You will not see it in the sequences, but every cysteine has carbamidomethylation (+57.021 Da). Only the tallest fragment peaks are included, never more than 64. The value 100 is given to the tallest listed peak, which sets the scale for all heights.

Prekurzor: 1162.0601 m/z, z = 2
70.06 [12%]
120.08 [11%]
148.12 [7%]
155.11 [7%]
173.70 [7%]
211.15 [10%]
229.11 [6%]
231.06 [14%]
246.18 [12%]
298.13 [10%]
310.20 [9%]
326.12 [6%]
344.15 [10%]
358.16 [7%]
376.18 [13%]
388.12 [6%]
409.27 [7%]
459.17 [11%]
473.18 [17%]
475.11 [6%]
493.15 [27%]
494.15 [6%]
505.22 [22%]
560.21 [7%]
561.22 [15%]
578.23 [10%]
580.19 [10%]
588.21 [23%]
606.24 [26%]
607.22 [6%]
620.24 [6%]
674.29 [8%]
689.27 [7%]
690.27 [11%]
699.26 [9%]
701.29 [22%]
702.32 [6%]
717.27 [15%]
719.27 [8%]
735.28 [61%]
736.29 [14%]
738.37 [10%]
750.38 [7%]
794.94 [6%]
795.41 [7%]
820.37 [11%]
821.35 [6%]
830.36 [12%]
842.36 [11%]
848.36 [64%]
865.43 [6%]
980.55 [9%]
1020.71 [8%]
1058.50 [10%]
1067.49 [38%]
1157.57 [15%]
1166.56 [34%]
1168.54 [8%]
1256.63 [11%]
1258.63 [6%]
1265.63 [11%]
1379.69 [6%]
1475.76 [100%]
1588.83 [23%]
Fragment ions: y7 (865.43), y9 +SD (1067.49), y10 +V (1166.56), y11 +V (1265.63), y13 +PL (1475.76), y14 +L (1588.83), y14++ (794.94), b4 (493.15), b5 +L (606.24), b6 +E (735.28), b7 +L (848.36), b9 +PL (1058.50), b10 +V (1157.57), b11 +V (1256.63), b6-H2O (717.27), b7-H2O (830.36), a7 (820.37), internal LP (211.15), internal DD (231.06), internal DDL (344.15), internal DDDL (459.17), internal DDLE (473.18), Imm-P (70.06), Imm-F (120.08)
Suggested sequence: FDDDLELPLVVSDDFEDLVK
Match confidence: highly likely, 90%
Lower-ranked matches: none close
Elemental formula: C105H159N21O38
Precursor error: -4.2 ppm
Share of listed intensity explained: 60%
Backbone bonds with an ion: 8 of 19
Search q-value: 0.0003
Taxon: Haloferax mediterranei
Measured neutral mass: 2322.106 Da
Order not shown by the fragments: F1-D4, P8-L9, S12-D13, D14-K20

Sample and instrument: The sample was taken from Haloferax mediterranei ATCC 33500. Sample conditions: strain: R-4 (ATCC 33500); material: membrane fraction (detergent micelles); genotype: wild type; treatment: anaerobic with 50 mM nitrate (denitrifying); time: 6 days anaerobic incubation; medium: 20% salt water with 0.5% yeast extract; extract: Triton X-100 solubilised membrane proteins; method: reversed-phase peptide LC, positive ESI QTOF, Auto MS/MS. Proteins were subjected to digestion with trypsin. Fragmented by CID.